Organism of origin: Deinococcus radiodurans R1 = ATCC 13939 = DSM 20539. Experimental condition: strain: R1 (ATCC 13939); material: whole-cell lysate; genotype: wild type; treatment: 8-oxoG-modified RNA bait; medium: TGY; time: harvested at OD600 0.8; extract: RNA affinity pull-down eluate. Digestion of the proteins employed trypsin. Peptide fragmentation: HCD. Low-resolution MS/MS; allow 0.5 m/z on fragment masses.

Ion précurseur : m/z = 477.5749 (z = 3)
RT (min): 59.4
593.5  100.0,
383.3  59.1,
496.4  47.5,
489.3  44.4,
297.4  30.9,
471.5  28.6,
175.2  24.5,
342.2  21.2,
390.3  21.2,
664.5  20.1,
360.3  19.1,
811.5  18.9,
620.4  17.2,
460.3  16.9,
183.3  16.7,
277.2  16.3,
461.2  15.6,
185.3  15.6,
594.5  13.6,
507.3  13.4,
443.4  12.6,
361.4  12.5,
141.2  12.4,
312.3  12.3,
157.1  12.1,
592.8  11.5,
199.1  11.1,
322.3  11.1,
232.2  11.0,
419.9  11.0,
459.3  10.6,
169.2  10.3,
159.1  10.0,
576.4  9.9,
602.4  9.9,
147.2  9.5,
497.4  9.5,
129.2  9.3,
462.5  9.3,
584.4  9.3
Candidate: ETM[+15.9949]EIFAPLAHR - firm, 99%
Modified residues: oxidation on M3
Elemental formula: C63H99N17O19S
Monoisotopic mass: 1429.7024 Da
Intensity explained: 59%
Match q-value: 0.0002
From protein: GTP pyrophosphokinase (DR_1838, Q9RTC7)
Position in protein: 204-215
Protein's organism: Deinococcus radiodurans
Neutral mass: 1429.703 Da
Order not fixed by the main ion series: E1-E4
Explained peaks: 175.2 (y1); 297.4 (y5++); 312.3 (y2); 360.3 (b3-H2O); 383.3 (y3); 419.9 (b7++); 459.3 (b8-H2O++); 489.3 (b4-H2O); 496.4 (y4); 497.4 (y4 isotope); 507.3 (b4); 576.4 (y5-NH3); 593.5 (y5); 594.5 (y5 isotope); 602.4 (b5-H2O); 664.5 (y6); 811.5 (y7)